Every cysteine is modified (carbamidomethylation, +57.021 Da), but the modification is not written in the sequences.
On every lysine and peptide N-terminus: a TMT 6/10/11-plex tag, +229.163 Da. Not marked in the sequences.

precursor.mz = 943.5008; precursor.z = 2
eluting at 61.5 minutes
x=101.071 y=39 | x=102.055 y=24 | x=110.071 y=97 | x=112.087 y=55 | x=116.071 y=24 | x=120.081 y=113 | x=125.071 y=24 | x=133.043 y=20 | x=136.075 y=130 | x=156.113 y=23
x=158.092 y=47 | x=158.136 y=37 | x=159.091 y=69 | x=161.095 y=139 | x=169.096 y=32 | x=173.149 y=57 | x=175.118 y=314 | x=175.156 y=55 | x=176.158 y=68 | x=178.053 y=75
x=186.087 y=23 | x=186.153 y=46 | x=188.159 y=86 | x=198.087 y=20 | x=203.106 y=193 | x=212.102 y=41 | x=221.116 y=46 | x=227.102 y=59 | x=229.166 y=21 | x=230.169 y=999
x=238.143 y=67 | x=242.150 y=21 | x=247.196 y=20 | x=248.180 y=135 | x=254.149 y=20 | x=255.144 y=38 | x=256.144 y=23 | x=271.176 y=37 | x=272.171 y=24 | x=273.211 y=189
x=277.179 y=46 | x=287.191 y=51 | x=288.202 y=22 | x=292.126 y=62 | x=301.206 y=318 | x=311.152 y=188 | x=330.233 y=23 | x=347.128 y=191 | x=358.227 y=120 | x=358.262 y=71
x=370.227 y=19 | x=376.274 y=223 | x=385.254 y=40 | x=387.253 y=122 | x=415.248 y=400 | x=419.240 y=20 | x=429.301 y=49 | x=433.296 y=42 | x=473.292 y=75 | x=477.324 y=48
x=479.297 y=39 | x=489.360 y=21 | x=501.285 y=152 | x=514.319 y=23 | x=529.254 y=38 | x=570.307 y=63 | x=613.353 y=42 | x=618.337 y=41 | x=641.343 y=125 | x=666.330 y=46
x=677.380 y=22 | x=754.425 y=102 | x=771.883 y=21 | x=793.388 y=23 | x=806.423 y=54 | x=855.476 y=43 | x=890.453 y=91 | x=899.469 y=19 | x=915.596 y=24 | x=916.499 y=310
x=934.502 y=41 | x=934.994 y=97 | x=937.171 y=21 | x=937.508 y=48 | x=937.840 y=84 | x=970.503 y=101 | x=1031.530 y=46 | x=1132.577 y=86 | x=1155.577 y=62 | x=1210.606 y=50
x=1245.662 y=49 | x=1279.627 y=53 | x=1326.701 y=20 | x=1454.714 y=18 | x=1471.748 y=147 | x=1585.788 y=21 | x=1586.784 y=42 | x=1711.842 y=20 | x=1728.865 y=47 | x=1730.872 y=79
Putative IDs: {"ANPELTDGQIQAMLR": "99%"}
Elemental formula: C77[13C]4H137N22[15N]O26S; Monoisotopic mass: 1884.9930 Da; Precursor mass error: -3.2 ppm; Explained intensity: 48%; Bonds covered: 11 of 14; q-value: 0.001; Protein match: Acetyl-CoA carboxylase 1 (Acaca, Q5SWU9); Measured neutral mass: 1884.987 Da; Residues whose order the peaks leave open: P3-E4, G8-Q9, Q11-A12
Assigned peaks:
101.071 immonium Q
102.055 immonium E
112.087 immonium R-NH3
158.092 y1-NH3
175.118 y1
230.169 intact tag
271.176 y2-NH3
273.211 a1
288.202 y2
301.206 b1
387.253 a2
415.248 b2
419.240 y3
618.337 y5
641.343 b4
754.425 b5
855.476 b6
899.469 y8-NH3
916.499 y8
934.502 precursor-H2O(2+)
934.994 precursor-NH3(2+)
970.503 b7
1031.530 y9
1132.577 y10
1155.577 b9
1245.662 y11
1454.714 y13-NH3
1471.748 y13
1585.788 y14

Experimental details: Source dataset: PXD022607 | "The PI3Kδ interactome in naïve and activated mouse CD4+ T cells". Sample origin: Mus musculus. Sample conditions: material: CD4+ T cell blasts; extract: streptavidin affinity purification; mixed: p110δ-AviTag vs control pull-down, unstimulated vs TCR-stimulated. Digestion: trypsin. Run on Q Exactive Plus, fragmented with HCD.